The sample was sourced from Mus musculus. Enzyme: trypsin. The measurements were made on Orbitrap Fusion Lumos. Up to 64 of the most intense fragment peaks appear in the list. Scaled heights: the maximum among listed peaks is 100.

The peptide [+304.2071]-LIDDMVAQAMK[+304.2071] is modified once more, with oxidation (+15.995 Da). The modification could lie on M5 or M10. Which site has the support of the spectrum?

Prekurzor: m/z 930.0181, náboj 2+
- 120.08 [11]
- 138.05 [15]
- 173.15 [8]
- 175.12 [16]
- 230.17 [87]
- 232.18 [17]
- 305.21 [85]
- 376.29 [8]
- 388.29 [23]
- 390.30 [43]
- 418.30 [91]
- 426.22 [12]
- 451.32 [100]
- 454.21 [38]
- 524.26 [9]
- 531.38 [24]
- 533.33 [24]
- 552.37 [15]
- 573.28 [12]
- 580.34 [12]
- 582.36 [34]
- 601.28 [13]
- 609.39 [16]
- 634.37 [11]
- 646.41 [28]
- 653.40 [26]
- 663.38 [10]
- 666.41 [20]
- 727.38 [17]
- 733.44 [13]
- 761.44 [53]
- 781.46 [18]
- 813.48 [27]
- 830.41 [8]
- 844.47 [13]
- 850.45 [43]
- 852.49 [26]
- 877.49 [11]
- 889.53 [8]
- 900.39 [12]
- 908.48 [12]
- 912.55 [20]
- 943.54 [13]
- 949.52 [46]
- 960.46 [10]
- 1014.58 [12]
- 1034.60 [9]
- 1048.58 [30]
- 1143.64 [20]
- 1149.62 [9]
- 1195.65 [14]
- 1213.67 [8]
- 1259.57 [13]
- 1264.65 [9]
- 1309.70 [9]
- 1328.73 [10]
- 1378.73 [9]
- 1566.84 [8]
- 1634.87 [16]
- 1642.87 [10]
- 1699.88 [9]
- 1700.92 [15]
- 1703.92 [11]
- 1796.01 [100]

The site is M5, that is, [+304.2071]-LIDDM[+15.9949]VAQAMK[+304.2071]. M5 fits y2 at 582.36, y3 at 653.40 and y5 at 852.49; the alternative, M10, fails to.

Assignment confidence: firm, 99%
Explained peaks: 305.21 -> cleaved tag, 390.30 -> a1, 418.30 -> b1, 451.32 -> y1, 531.38 -> b2, 582.36 -> y2, 646.41 -> b3, 653.40 -> y3, 733.44 -> a4, 761.44 -> b4, 781.46 -> y4, 844.47 -> b5-CH4SO, 852.49 -> y5, 908.48 -> b5, 943.54 -> b6-CH4SO, 1014.58 -> b7-CH4SO, 1034.60 -> y7-CH4SO, 1149.62 -> y8-CH4SO, 1213.67 -> b9-CH4SO, 1264.65 -> y9-CH4SO